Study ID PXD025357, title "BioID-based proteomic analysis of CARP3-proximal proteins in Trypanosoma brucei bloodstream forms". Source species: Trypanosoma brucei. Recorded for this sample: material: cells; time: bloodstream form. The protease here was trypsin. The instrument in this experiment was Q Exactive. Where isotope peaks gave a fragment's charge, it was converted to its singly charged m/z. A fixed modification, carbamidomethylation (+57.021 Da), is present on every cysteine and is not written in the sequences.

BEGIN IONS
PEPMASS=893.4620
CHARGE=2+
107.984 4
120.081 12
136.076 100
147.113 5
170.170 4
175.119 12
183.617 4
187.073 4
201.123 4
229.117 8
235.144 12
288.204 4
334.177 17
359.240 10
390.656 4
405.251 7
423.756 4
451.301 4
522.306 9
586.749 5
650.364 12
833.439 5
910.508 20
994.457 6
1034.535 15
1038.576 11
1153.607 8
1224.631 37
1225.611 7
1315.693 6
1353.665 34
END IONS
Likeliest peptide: LGYVEADQFLQYALR (secure, 99%)
Mods: none
Formula: C83H124N20O24
Explained intensity: 76%
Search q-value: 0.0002
Species: Trypanosoma brucei
Precursor neutral mass: 1784.909 Da
Assigned peaks: {"imm(Y)": 136.076, "y10": 1224.631, "y11": 1353.665, "y7": 910.508, "b3": 334.177, "imm(F)": 120.081, "y5": 650.364, "y1": 175.119, "y8": 1038.576, "y3": 359.240, "y4": 522.306, "int VE": 229.117, "y9": 1153.607, "y2": 288.204, "int VE-CO": 201.123, "int AD": 187.073}